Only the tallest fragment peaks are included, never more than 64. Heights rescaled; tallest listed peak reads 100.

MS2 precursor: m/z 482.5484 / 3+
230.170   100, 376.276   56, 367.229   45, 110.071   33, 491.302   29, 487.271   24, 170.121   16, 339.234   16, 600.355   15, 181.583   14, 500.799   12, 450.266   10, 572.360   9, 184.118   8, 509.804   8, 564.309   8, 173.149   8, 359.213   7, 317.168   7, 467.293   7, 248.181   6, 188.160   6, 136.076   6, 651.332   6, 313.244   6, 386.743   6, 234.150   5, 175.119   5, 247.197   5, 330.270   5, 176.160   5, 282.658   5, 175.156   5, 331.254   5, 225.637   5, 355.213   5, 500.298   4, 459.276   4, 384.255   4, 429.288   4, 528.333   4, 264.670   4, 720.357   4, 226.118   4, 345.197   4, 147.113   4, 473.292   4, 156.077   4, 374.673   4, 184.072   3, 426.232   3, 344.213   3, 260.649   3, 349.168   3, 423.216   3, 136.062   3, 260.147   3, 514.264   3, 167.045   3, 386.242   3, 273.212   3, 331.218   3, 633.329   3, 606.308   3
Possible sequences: {"[TMT6plex]-HM[Oxidation]NS[Phospho]C[Carbamidomethyl]DK[TMT6plex]": 0.99}
Modified residues: a TMT 6/10/11-plex tag on the N-terminus, oxidation on M2, phosphorylation on S4, carbamidomethylation on C5 and a TMT 6/10/11-plex tag on K7
Calculated monoisotopic mass: 1444.6246 Da
Precursor error: -0.8 ppm
Intensity explained: 54%
Source protein: VPS13 domain-containing protein, putative (PF3D7_1346400, C0H5H6)
Location: 5204-5210
Organism: Plasmodium falciparum
Observed mass: 1444.623 Da
Order taken from the database: N3-S4
Interpreted peaks: cleaved tag 230.17, y1 376.28, b1 367.23, imm(H) 110.07, y2 491.30, a1 339.23, b2-CH4SO 450.27, b1(2+) 184.12, b3-CH4SO 564.31, y3-H2O(2+) 317.17, y3 651.33, y4-H3PO4 720.36, y2-H2O 473.29, b4-H3PO4(2+) 349.17, b2 514.26, y3-H2O 633.33

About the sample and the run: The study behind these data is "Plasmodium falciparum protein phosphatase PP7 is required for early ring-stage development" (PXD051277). Organism of origin: Plasmodium falciparum 3D7. Saponin-lysed schizont pellets, urea lysis, LysC/trypsin digestion, TMT10plex labelling and pooling, SMOAC (TiO2 then Fe-NTA) phosphopeptide enrichment, basic reversed-phase fractionation; Orbitrap Eclipse with HCD MS2 or SPS-MS3 acquisition. Sample details: strain: 3D7 DiCre PP7-HA:loxP; material: schizonts (saponin-lysed parasite pellet); medium: RPMI 1640 with Albumax II in human erythrocytes; extract: SMOAC phosphopeptide enrichment, basic reversed-phase fractionation; tmt channels: vehicle (DMSO) vs rapamycin-induced PP7 disruption, 5 each; fraction: fraction 4. The protein sample was treated with trypsin for digestion. Spectra were recorded on Orbitrap Eclipse using HCD fragmentation.